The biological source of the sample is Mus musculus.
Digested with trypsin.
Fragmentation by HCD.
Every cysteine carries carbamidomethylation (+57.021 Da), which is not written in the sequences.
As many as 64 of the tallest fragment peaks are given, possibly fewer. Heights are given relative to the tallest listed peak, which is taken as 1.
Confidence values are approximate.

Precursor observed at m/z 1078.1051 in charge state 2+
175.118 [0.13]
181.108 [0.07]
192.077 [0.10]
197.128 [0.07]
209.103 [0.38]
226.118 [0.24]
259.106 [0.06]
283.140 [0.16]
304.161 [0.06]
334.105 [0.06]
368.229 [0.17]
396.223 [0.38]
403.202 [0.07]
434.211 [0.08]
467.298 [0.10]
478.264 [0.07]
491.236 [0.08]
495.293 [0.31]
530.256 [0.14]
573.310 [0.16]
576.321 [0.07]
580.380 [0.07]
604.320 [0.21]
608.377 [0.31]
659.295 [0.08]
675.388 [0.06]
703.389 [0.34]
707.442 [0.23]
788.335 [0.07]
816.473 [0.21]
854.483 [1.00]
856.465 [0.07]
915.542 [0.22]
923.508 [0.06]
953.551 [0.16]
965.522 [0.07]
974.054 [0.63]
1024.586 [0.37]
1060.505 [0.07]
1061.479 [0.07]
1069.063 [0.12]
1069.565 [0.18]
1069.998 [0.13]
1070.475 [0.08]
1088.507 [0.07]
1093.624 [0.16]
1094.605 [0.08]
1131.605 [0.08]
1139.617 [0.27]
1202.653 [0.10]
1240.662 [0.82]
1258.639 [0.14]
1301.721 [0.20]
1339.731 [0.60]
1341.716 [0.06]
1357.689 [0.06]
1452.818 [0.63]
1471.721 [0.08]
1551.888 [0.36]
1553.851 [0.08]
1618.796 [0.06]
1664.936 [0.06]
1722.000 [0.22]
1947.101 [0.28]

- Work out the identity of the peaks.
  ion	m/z
y1 +R	175.118
y4 +GNG	403.202
y6 +GL	573.310
y9 +PAL	854.483
y10 +V	953.551
y11 +A	1024.586
y12 +D	1139.617
y13 +T	1240.662
y14 +V	1339.731
y15 +L	1452.818
y16 +V	1551.888
y18 +GL	1722.000
y20 +PQ	1947.101
y20++	974.054
b2 +AH	209.103
b4 +PQ	434.211
b5 +G	491.236
b6 +L	604.320
b7 +V	703.389
b8 +L	816.473
b9 +V	915.542
b11 +TD	1131.605
b12 +A	1202.653
b13 +V	1301.721
a2	181.108
a6	576.321
a7	675.388
int VP	197.128
int PQ	226.118
int PQG	283.140
int PQGL	396.223
int PQGLV	495.293
int PQGLVL	608.377

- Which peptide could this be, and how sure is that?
  AHPQGLVLVTDAVPALGLGNGR, 99%

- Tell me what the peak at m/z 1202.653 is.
  The m/z 1202.653 peak is b12, meaning the first 12 residues (AHPQGLVLVTDA), charge 1+.

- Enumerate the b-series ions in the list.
  b2, b4, b5, b6, b7, b8, b9, b11, b12 and b13.

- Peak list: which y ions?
  y1, y4, y6, y9, y10, y11, y12, y13, y14, y15, y16, y18 and y20.

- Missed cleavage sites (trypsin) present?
  None present.